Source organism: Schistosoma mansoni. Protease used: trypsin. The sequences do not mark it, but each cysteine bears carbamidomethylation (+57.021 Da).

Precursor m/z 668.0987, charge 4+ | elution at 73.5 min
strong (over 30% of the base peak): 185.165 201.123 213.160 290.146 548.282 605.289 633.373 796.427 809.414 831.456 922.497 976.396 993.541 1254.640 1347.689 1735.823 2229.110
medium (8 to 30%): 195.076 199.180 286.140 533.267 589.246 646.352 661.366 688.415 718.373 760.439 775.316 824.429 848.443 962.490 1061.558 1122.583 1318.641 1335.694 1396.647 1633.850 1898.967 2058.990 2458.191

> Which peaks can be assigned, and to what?
290.146  y(2)
533.267  y(4)
646.352  y(5)
809.414  y(6)
922.497  y(7)
993.541  y(8)
1122.583  y(9)
1347.689  y(11)
1633.850  y(14)
1898.967  y(16)
2058.990  y(17)
2229.110  y(19)
213.160  b(2)
185.165  a(2)
286.140  internal-VEG

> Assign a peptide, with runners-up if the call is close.
VIVEGICHQGTKPQEAIYIKDDR [secure, 99%]

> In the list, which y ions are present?
y2, y4, y5, y6, y7, y8, y9, y11, y14, y16, y17 and y19.

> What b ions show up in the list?
b2.